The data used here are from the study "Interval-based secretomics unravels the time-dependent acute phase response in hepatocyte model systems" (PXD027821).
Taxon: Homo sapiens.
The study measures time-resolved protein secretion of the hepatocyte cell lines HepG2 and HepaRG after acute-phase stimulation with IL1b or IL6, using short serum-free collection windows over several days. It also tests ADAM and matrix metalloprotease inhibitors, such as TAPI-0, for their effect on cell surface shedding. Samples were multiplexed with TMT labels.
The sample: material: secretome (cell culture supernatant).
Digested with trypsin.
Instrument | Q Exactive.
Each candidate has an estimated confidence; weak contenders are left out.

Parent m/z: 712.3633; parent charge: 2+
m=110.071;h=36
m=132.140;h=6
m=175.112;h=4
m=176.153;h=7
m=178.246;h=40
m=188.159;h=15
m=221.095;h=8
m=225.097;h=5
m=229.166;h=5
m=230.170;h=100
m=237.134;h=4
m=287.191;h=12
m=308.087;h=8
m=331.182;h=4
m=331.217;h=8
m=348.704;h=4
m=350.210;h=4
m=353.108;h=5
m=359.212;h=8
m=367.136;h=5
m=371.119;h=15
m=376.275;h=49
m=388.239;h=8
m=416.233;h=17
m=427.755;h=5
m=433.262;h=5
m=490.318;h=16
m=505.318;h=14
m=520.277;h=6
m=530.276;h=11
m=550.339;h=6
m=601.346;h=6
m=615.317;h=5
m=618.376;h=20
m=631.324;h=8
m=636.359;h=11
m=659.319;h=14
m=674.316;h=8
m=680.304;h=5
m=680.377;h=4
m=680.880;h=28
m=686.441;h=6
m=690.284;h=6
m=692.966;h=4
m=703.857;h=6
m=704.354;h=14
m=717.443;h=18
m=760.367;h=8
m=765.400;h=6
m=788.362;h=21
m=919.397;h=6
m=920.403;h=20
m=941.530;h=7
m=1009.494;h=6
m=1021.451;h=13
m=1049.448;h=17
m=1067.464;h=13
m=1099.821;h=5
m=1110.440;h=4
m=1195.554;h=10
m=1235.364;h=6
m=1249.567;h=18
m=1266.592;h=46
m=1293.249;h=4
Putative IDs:
- [TMT6plex]-GENEEMEK[TMT6plex], probability 99%
PTMs: a TMT 6/10/11-plex tag on the N-terminus and a TMT 6/10/11-plex tag on K8 | Elemental formula: C53[13C]8H100N12[15N]2O22S | Matched intensity: 35% | Taxon: Homo sapiens | Observed mass: 1422.712 Da
Fragment ions:
m=110.071;h=36 "none"
m=132.140;h=6 "none"
m=175.112;h=4 "none"
m=176.153;h=7 "none"
m=178.246;h=40 "none"
m=188.159;h=15 "none"
m=221.095;h=8 "none"
m=225.097;h=5 "none"
m=229.166;h=5 "none"
m=230.170;h=100 "cleaved tag"
m=237.134;h=4 "none"
m=287.191;h=12 "b1"
m=308.087;h=8 "none"
m=331.182;h=4 "none"
m=331.217;h=8 "none"
m=348.704;h=4 "none"
m=350.210;h=4 "none"
m=353.108;h=5 "none"
m=359.212;h=8 "none"
m=367.136;h=5 "none"
m=371.119;h=15 "none"
m=376.275;h=49 "y1"
m=388.239;h=8 "a2"
m=416.233;h=17 "b2"
m=427.755;h=5 "none"
m=433.262;h=5 "none"
m=490.318;h=16 "none"
m=505.318;h=14 "y2"
m=520.277;h=6 "none"
m=530.276;h=11 "b3"
m=550.339;h=6 "none"
m=601.346;h=6 "none"
m=615.317;h=5 "none"
m=618.376;h=20 "none"
m=631.324;h=8 "a4"
m=636.359;h=11 "y3"
m=659.319;h=14 "b4"
m=674.316;h=8 "none"
m=680.304;h=5 "none"
m=680.377;h=4 "none"
m=680.880;h=28 "none"
m=686.441;h=6 "none"
m=690.284;h=6 "none"
m=692.966;h=4 "none"
m=703.857;h=6 "none"
m=704.354;h=14 "none"
m=717.443;h=18 "none"
m=760.367;h=8 "a5"
m=765.400;h=6 "y4"
m=788.362;h=21 "b5"
m=919.397;h=6 "b6"
m=920.403;h=20 "none"
m=941.530;h=7 "none"
m=1009.494;h=6 "none"
m=1021.451;h=13 "none"
m=1049.448;h=17 "none"
m=1067.464;h=13 "none"
m=1099.821;h=5 "none"
m=1110.440;h=4 "none"
m=1195.554;h=10 "none"
m=1235.364;h=6 "none"
m=1249.567;h=18 "none"
m=1266.592;h=46 "none"
m=1293.249;h=4 "none"